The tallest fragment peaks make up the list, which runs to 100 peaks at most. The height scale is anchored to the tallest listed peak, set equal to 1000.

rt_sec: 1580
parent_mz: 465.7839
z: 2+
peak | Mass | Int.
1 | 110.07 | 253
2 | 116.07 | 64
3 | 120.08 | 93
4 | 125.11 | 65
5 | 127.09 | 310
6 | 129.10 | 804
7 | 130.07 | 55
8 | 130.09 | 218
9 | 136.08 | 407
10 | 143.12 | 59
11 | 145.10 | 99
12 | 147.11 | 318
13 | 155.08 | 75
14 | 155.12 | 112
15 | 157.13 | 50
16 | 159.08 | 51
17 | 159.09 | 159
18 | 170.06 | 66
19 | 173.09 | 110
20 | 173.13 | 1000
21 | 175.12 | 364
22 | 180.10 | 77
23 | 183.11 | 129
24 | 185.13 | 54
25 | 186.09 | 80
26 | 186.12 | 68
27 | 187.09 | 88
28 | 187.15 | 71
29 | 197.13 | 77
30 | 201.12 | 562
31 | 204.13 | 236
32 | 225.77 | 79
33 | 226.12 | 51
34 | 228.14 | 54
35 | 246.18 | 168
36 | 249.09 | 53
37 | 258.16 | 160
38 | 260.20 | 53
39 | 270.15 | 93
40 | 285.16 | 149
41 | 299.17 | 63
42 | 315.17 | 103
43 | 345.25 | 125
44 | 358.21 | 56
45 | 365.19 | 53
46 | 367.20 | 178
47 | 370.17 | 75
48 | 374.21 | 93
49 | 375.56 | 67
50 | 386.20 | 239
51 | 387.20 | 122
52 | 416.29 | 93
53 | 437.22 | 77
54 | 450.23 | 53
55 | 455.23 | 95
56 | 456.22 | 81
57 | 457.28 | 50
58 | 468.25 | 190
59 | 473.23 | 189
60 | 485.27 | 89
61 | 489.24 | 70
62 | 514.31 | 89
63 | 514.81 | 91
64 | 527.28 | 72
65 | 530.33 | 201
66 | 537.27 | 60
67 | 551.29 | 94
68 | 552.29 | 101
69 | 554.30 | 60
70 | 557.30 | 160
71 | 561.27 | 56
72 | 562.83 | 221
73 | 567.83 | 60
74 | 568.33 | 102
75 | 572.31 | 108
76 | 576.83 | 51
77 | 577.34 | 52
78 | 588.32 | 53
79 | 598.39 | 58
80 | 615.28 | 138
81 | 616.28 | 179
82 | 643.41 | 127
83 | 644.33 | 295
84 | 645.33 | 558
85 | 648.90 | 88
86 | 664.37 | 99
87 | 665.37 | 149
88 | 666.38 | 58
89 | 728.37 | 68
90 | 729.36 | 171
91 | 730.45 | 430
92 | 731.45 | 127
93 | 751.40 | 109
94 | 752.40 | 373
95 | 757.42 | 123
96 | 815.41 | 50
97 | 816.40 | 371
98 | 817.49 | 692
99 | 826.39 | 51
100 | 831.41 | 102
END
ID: ISSINAVVK
Conf.: 99%
Chemical formula: C41H75N11O13; Theoretical neutral mass: 929.5546 Da; Error: -1.4 ppm; Explained intensity: 37%; Backbone bonds with an ion: 8 of 8; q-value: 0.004; Stretches of unproven order: none
Labelled peaks: y1 at 147.11 | y2 at 246.18 | y3 at 345.25 | y4 at 416.29 | y5 at 530.33 | y6 at 643.41 | y7 at 730.45 | y8 at 817.49 | b2 at 201.12 | y1-H2O at 129.10 | y1-NH3 at 130.09 | b2-H2O at 183.11 | b3-H2O at 270.15 | a2 at 173.13 | precursor-NH3(2+) at 457.28 | internal NAV at 285.16 | internal INA at 299.17 | internal SIN at 315.17 | internal SINA at 386.20
Apparently also in the isolation window: LSLM(+15.99)TYGK/2 at m/z 464.74, with y2 at 204.13 | y3 at 367.20 | y4 at 468.25 | y5 at 615.28 | y6 at 728.37 | y7 at 815.41

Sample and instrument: Proteins were subjected to digestion with trypsin. The data were collected using HCD fragmentation.